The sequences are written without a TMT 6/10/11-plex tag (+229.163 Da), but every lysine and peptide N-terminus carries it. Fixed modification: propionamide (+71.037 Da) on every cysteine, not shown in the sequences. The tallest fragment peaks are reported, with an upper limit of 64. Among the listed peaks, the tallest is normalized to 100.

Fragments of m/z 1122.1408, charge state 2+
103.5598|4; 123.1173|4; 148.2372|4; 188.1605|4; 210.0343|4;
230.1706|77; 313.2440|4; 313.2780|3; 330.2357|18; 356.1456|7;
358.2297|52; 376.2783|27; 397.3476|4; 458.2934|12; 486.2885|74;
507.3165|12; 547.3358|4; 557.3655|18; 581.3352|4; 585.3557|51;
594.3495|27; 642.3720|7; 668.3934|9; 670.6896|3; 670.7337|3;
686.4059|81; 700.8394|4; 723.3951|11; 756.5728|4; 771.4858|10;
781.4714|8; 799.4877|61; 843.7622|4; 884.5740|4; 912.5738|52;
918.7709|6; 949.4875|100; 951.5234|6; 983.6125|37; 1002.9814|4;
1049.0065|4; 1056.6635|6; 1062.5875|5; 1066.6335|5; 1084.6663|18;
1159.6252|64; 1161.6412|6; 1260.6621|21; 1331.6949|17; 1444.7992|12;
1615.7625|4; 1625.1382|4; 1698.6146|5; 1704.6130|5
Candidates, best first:
#1 QQVTILATPLPEESMK: 0.99
Theoretical neutral mass: 2242.2649 Da; Mass error: +1.0 ppm; Matched intensity: 87%; Cleavages seen: 13 of 15; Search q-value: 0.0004; From protein: Syntaxin-4 (Stx4, P70452); Location: 65-80; Order not shown by the fragments: P9-L10, P11-E12
Peak annotations: 376.2783 -> y1, 507.3165 -> y2, 594.3495 -> y3, 723.3951 -> y4, 949.4875 -> y6, 1159.6252 -> y8, 1260.6621 -> y9, 1331.6949 -> y10, 1444.7992 -> y11, 358.2297 -> b1, 486.2885 -> b2, 585.3557 -> b3, 686.4059 -> b4, 799.4877 -> b5, 912.5738 -> b6, 983.6125 -> b7, 1084.6663 -> b8, 668.3934 -> b4-18, 781.4714 -> b5-18, 330.2357 -> a1, 458.2934 -> a2, 557.3655 -> a3, 884.5740 -> a6, 1056.6635 -> a8, 356.1456 -> internal PEE, 230.1706 -> tag ion

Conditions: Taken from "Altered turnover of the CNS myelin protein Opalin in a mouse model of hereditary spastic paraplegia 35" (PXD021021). Origin (species): Mus musculus. Myelin purified from brain by sucrose gradient; acetone precipitation, DTT reduction, acrylamide alkylation, trypsin digestion, TMTsixplex labelling, OFFGEL fractionation (12 fractions), StageTip desalting; Easy-nLC C18 60 min gradient, Orbitrap Velos HCD top10. Sample conditions: material: brain myelin; mixed conditions: wild type and FA2H knockout at 6, 13 and 17 months. The protease used was trypsin. Acquired on LTQ Orbitrap Velos. Peaks come from MaxQuant's processed lists, in which most multiply charged fragments are given as 1+.